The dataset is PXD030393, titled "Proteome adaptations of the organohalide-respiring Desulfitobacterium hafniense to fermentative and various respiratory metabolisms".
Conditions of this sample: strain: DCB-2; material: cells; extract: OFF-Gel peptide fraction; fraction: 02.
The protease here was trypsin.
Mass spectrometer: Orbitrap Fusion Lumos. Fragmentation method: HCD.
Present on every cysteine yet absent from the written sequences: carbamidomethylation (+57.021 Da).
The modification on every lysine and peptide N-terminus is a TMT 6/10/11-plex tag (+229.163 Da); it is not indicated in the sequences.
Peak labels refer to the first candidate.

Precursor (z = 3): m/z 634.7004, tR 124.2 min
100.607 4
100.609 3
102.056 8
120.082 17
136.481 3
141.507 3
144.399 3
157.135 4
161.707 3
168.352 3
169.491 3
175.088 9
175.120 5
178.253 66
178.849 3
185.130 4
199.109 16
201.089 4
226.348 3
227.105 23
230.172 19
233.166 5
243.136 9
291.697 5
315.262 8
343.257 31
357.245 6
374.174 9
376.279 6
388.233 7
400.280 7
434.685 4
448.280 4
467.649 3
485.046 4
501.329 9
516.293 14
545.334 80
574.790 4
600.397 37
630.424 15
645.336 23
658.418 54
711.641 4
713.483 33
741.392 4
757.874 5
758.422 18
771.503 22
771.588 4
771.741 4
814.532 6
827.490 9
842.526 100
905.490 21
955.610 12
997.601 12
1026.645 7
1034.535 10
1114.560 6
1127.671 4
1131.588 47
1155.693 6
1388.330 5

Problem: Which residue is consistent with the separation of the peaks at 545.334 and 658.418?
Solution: The gap is 113.084, which matches leucine or isoleucine (L/I), residue mass 113.084.

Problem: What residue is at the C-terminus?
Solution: Arginine [R].

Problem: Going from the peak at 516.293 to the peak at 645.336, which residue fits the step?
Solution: The difference is 129.043, which corresponds to glutamate (E), residue mass 129.043.

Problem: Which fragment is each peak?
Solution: 175.120 is y1 +R | 388.233 is y3 +VN | 516.293 is y4 +Q | 645.336 is y5 +E | 758.422 is y6 +I | 905.490 is y7 +F | 1034.535 is y8 +E | 1131.588 is y9 +P | 343.257 is b1 +I | 545.334 is b2 +W[Oxidation] | 658.418 is b3 +I | 771.503 is b4 +L | 997.601 is b6 +PE | 741.392 is y6-NH3 | 1114.560 is y9-NH3 | 315.262 is a1 | 630.424 is a3 | 199.109 is int PE-CO | 227.105 is int PE | 243.136 is int IE | 374.174 is int PEF | 102.056 is immonium E | 120.082 is immonium F | 230.172 is whole tag

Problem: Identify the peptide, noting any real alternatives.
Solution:
1. IW[Oxidation]ILPEFIEQVNR, 0.90

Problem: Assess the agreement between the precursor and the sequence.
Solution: Compared with the calculated m/z (634.6944), the error amounts to +9.5 ppm.

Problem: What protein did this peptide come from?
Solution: Uncharacterized protein (Dhaf_0837, B8FX14), residues 129 to 141.

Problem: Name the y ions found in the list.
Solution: y1, y3, y4, y5, y6, y7, y8 and y9.

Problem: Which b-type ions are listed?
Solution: b1, b2, b3, b4 and b6.